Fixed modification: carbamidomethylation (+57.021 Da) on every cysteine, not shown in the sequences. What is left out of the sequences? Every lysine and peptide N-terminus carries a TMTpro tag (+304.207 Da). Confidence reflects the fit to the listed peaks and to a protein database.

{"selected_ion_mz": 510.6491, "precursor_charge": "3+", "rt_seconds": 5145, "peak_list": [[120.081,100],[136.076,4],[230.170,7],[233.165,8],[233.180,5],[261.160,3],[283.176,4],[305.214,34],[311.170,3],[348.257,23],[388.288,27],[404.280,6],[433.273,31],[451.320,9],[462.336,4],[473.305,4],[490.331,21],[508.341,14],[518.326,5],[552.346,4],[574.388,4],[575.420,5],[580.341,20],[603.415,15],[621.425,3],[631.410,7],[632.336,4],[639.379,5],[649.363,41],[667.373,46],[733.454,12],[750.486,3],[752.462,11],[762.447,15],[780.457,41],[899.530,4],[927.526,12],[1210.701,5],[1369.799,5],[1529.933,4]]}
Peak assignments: none made
First choice: no peptide assigned

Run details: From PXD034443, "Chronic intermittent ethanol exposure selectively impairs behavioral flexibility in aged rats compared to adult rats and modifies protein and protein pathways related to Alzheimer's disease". Species sampled: Rattus norvegicus. Protease: trypsin. Source instrument: Q Exactive HF.